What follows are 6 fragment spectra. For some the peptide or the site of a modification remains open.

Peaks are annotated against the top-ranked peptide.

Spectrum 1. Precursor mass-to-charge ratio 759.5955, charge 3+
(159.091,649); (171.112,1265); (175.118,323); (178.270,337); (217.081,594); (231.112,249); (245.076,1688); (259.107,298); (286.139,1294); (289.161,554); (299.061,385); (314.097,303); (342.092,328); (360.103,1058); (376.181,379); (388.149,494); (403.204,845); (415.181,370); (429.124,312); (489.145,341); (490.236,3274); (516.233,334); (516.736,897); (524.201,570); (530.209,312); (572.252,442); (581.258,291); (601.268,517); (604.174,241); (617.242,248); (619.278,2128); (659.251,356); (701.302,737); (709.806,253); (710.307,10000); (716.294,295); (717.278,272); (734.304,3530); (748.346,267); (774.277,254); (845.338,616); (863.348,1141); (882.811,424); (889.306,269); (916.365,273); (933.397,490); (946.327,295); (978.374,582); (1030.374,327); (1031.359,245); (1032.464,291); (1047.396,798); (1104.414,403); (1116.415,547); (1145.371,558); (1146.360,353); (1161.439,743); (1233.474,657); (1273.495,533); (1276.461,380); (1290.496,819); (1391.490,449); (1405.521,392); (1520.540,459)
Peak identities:
- 175.118: y1
- 289.161: y2
- 403.204: y3
- 490.236: y4
- 619.278: y5
- 734.304: y6
- 863.348: y7
- 978.374: y8
- 1145.371: y9
- 171.112: b2
- 286.139: b3
- 415.181: b4
- 530.209: b5
- 659.251: b6
- 774.277: b7
- 889.306: b8
- 946.327: b9
- 601.268: y5-H2O
- 716.294: y6-H2O
- 717.278: y6-NH3
- 845.338: y7-H2O
- 1047.396: y9-H3PO4
- 524.201: y9-H3PO4++
- 1233.474: y10-H3PO4
- 617.242: y10-H3PO4++
- 1290.496: y11-H3PO4
- 1405.521: y12-H3PO4
- 1520.540: y13-H3PO4
- 882.811: y15-H3PO4++
- 217.081: ES internal
- 245.076: DE internal
- 342.092: DED-H2O internal
- 360.103: DED internal
- 489.145: DEDE internal
- 159.091: W immonium
- 1146.360: y9 isotope
Hits:
1. GLDEDEDDGWS[+79.9663]DEDESNNR [99%]
Mass error: -0.7 ppm | Backbone bonds with an ion: 17 of 18

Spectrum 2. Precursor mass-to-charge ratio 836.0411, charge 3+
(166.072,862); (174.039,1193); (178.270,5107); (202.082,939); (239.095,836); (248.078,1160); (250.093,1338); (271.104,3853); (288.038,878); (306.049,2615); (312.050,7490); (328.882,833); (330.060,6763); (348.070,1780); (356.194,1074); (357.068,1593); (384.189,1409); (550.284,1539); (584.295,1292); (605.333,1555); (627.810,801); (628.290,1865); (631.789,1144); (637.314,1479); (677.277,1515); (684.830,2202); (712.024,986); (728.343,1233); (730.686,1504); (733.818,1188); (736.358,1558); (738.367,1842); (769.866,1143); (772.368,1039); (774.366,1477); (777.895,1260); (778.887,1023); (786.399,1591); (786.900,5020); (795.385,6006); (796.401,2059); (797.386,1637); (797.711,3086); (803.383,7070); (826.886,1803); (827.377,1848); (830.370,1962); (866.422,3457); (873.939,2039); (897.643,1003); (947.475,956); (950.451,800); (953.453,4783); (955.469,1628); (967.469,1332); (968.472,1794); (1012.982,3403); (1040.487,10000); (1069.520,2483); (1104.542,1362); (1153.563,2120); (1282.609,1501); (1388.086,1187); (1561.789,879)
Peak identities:
- 550.284: y5
- 637.314: y6
- 738.367: y7
- 795.385: y8
- 866.422: y9
- 953.453: y10
- 1040.487: y11
- 1153.563: y12
- 1282.609: y13
- 774.366: y15++
- 873.939: y17++
- 955.469: y18++
- 1012.982: y19++
- 1069.520: y20++
- 202.082: b2
- 677.277: b11++
- 733.818: b12++
- 271.104: b3-H3PO4
- 384.189: b4-H3PO4
- 628.290: b11-H3PO4++
- 684.830: b12-H3PO4++
- 728.343: b13-H3PO4++
- 803.383: precursor-H3PO4+++
- 830.370: precursor-NH3+++
- 796.401: y8 isotope
Hits:
1. SNS[+79.9663]IDYAKHQEISSAGTSSNTTK [65%]
2. S[+79.9663]NSIDYAKHQEISSAGTSSNTTK [30%]
Localization is not certain.

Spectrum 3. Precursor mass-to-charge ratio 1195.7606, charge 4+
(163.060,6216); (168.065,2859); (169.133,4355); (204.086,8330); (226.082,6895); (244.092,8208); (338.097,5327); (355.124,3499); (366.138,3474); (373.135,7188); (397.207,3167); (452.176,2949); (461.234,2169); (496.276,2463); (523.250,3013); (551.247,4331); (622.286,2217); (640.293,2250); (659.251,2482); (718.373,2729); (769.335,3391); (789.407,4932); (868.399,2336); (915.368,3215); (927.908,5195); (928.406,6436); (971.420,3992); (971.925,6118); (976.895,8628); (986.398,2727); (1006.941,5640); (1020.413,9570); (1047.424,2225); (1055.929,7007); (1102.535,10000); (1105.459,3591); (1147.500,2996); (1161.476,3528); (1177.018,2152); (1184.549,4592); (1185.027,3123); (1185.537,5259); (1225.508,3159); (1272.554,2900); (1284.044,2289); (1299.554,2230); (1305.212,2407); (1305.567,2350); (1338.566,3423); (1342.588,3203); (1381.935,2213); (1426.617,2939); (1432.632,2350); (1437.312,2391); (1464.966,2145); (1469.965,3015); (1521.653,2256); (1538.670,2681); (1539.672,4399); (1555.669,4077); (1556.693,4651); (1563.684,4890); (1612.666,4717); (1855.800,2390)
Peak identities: none made
Hits: unidentified

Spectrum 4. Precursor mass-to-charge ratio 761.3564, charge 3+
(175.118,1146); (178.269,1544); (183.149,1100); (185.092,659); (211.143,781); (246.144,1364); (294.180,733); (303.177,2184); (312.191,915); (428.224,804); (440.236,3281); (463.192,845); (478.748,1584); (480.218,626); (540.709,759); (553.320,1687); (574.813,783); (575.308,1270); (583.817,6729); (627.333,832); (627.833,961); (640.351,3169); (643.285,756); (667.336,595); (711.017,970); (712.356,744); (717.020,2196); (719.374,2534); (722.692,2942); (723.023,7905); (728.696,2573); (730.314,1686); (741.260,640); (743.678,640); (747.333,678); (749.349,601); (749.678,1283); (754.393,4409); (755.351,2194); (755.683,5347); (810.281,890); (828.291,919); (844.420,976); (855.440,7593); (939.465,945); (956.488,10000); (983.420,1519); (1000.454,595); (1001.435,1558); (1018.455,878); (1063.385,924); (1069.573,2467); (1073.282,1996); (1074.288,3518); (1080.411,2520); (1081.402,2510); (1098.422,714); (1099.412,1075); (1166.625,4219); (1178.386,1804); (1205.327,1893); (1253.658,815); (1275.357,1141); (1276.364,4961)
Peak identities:
- 175.118: y1
- 303.177: y2
- 440.236: y3
- 553.320: y4
- 640.351: y5
- 754.393: y6
- 855.440: y7
- 428.224: y7++
- 956.488: y8
- 478.748: y8++
- 1069.573: y9
- 1166.625: y10
- 583.817: y10++
- 1253.658: y11
- 627.333: y11++
- 719.374: y13++
- 844.420: y15++
- 939.465: y8-NH3
- 574.813: y10-H2O++
- 575.308: y10-NH3++
- 741.260: b6-NH3
- 828.291: b7-NH3
- 1018.455: b10-H3PO4
- 1098.422: b10-H2O
- 1099.412: b10-NH3
- 728.696: precursor-H3PO4+++
- 755.351: precursor-H2O+++
- 755.683: precursor-NH3+++
- 183.149: PL-CO internal
- 185.092: SP internal
- 211.143: PL internal
- 294.180: PLT-H2O internal
- 312.191: PLT internal
- 627.833: y11++ isotope
Hits:
1. QGS[+79.9663]NKYSPSSPLTTNSIHQR [90%]
2. QGSNKYS[+79.9663]PSSPLTTNSIHQR [10%]
Localization is not certain.
Mass error: -0.6 ppm | Backbone bonds with an ion: 13 of 19

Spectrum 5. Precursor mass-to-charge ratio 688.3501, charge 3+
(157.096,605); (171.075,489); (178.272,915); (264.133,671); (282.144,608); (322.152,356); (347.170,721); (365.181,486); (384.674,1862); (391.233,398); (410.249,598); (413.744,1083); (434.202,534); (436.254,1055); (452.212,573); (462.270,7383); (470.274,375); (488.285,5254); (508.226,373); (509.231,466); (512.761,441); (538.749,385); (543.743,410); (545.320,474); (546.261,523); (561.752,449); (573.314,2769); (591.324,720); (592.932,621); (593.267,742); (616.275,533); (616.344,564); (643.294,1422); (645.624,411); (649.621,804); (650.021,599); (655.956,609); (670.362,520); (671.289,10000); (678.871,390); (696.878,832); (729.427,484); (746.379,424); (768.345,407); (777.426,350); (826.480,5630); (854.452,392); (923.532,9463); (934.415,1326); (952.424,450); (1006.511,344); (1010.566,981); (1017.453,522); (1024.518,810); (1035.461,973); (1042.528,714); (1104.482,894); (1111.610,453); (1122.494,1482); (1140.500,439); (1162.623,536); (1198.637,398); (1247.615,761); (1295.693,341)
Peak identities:
- 391.233: y3
- 488.285: y4
- 616.344: y5
- 729.427: y6
- 826.480: y7
- 413.744: y7++
- 923.532: y8
- 462.270: y8++
- 1010.566: y9
- 1111.610: y10
- 1198.637: y11
- 1295.693: y12
- 696.878: y13++
- 508.226: b4
- 671.289: b5
- 768.345: b6
- 384.674: b6++
- 952.424: b8
- 1140.500: b10
- 470.274: y4-H2O
- 410.249: b4-H3PO4
- 573.314: b5-H3PO4
- 670.362: b6-H3PO4
- 854.452: b8-H3PO4
- 934.415: b8-H2O
- 1035.461: b9-H2O
- 1042.528: b10-H3PO4
- 1122.494: b10-H2O
- 561.752: b10-H2O++
- 643.294: a5
- 264.133: PPS-H2O internal
- 282.144: PPS internal
- 436.254: PPLQ internal
Hits:
1. RLS[+79.9663]AYPPSTSPPLQPPFK [99%]
Mass error: -0.2 ppm | Backbone bonds with an ion: 12 of 17

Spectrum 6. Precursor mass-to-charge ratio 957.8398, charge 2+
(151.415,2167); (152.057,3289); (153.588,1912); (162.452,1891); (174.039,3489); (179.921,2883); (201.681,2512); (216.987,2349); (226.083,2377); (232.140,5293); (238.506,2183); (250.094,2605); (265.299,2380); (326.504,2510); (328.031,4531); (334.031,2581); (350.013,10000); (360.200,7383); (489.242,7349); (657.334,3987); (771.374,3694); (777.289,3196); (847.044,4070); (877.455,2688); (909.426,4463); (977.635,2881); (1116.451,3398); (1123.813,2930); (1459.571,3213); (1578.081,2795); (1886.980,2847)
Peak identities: none made
Hits: no reliable match

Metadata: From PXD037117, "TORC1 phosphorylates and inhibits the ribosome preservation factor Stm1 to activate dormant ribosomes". The study's record names Saccharomyces cerevisiae and Homo sapiens. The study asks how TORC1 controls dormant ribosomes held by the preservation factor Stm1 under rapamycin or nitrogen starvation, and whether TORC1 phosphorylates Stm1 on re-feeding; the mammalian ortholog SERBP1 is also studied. Spectrometer: Orbitrap Fusion Lumos.